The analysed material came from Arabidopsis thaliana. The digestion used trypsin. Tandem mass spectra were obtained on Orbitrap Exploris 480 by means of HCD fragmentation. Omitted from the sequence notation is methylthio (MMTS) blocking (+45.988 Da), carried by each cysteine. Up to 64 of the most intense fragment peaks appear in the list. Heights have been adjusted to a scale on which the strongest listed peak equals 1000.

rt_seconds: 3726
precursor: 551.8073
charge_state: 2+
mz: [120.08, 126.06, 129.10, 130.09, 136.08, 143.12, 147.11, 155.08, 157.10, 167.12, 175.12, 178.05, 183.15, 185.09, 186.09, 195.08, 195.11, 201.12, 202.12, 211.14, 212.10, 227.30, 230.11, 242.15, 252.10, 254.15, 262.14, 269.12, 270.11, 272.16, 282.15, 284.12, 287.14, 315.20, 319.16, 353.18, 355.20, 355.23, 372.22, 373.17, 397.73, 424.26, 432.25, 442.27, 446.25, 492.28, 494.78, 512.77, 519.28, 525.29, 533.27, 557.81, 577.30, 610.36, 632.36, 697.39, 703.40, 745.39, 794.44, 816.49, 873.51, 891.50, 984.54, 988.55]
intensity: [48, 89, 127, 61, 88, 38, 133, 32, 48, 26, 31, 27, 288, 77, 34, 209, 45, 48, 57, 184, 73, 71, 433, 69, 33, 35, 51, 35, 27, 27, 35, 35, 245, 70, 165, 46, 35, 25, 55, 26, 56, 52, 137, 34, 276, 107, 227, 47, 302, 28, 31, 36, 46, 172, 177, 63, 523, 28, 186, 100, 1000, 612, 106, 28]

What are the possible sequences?
1. TQGIALSLGDK (confidence 0.99)

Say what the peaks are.
873.51 = y9 | 703.40 = y7 | 230.11 = b2 | 519.28 = y5 | 287.14 = b3 | 632.36 = y6 | 319.16 = y3 | 432.25 = y4 | 147.11 = y1 | 129.10 = y1-H2O | 492.28 = y10-H2O^2 | 984.54 = y10-NH3 | 816.49 = y8 | 212.10 = b2-H2O | 242.15 = int GIA | 130.09 = y1-NH3 | 202.12 = a2 | 262.14 = y2 | 201.12 = int LS | 269.12 = b3-H2O | 254.15 = int ALS-H2O | 186.09 = int QG | 270.11 = b3-NH3 | 272.16 = int ALS | 373.17 = int SLGD | 355.23 = int GIAL